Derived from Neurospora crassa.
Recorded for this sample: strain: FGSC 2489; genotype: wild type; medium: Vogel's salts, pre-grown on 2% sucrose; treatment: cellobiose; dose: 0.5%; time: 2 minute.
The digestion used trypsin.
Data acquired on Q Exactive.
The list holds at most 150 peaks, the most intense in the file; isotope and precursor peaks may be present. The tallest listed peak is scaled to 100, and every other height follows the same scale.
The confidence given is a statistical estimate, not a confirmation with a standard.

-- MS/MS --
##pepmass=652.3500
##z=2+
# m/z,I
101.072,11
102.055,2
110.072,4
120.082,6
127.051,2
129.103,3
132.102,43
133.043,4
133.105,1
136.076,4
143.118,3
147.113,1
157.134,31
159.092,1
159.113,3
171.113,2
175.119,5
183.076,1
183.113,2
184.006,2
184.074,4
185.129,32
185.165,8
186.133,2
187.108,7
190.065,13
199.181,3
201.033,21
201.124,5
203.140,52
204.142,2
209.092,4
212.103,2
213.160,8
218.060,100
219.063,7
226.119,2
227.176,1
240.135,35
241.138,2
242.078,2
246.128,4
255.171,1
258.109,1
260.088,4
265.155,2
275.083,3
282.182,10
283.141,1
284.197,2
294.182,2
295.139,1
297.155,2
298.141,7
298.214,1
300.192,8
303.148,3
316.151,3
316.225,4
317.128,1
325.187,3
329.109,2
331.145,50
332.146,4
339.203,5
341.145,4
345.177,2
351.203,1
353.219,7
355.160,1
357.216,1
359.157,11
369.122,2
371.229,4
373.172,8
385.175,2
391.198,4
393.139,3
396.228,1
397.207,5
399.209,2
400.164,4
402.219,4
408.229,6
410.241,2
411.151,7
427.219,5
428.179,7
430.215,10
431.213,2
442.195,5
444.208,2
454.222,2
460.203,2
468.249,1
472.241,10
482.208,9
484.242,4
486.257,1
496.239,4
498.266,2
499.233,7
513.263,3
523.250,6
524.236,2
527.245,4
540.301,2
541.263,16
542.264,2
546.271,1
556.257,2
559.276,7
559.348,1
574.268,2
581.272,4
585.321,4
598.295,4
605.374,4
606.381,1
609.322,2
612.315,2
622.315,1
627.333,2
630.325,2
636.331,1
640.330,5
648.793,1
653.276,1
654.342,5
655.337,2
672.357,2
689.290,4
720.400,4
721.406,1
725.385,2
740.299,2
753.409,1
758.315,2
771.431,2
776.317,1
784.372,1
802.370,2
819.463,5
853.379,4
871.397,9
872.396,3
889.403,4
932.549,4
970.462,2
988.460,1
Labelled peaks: y1 (132.102), immonium C(cam) (133.043), y1 isotope (133.105), y2-H2O (185.129), y2-H2O isotope (186.133), a2 (190.065), y2 (203.140), y2 isotope (204.142), b2 (218.060), b2 isotope (219.063), int. GSD-H2O (242.078), int. GSD (260.088), int. LSV-H2O (282.182), int. VLA (284.197), int. SDL-H2O (298.141), y3-H2O (298.214), int. LSV (300.192), a3 (303.148), int. SDL (316.151), y3 (316.225), b3 (331.145), b3 isotope (332.146), int. IVGS (357.216), int. VGSD (359.157), int. SVLA (371.229), int. GSDL (373.172), a4 (402.219), b4 (430.215), a6 (546.271), b6-H2O (556.257), b6 (574.268), b7 (689.290), b8-H2O (784.372), b8 (802.370), b9-H2O (871.397), b9-H2O isotope (872.396), b9 (889.403), b10-H2O (970.462), b10 (988.460)
Potential peptides:
1. GC(cam)IVGSDLSVLAL, 0.99
Elemental formula: C56H98N14O19S
Calculated monoisotopic mass: 1302.6853 Da
Precursor mass error: +0.1 ppm
Intensity explained: 49%
Bonds covered: 10 of 12
Organism: Neurospora crassa
Precursor neutral mass: 1302.685 Da